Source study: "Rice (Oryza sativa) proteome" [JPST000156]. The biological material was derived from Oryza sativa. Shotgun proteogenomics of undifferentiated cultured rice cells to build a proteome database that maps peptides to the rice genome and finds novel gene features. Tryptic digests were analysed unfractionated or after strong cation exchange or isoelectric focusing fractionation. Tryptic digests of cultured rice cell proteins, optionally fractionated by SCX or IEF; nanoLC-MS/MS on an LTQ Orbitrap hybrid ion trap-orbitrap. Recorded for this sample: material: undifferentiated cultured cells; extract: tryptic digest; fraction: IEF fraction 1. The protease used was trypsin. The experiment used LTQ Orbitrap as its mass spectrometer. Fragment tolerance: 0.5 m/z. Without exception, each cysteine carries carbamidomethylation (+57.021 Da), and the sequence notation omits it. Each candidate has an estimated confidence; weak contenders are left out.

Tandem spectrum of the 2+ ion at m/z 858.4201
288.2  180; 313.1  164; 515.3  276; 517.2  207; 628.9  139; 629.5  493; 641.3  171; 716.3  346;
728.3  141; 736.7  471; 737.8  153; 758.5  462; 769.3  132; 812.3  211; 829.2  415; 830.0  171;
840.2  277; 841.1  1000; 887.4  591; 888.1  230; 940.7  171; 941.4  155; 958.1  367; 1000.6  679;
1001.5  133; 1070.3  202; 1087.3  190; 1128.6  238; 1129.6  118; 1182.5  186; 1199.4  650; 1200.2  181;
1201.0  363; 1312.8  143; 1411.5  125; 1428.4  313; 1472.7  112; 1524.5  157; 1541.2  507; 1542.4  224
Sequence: NECIAQLEENNLLR
Confidence: 99%
Molecular formula: C70H118N22O26S; Theoretical neutral mass: 1714.8308 Da; Precursor error: -3.0 ppm; Bond coverage: 10 of 13; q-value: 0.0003; Residues the ladder does not order: N1-E2, N11-L12, L13-R14
What each peak is:
- y2, 288.2
- y4, 515.3
- b4, 517.2
- y5, 629.5
- b6, 716.3
- y12²⁺, 736.7
- y6, 758.5
- b7-NH3, 812.3
- b7, 829.2
- y7, 887.4
- b8-NH3, 941.4
- y8, 1000.6
- y8 13C, 1001.5
- b9-NH3, 1070.3
- b9, 1087.3
- y9, 1128.6
- y9 13C, 1129.6
- y10-NH3, 1182.5
- y10, 1199.4
- y11, 1312.8
- b12-NH3, 1411.5
- b12, 1428.4
- y12, 1472.7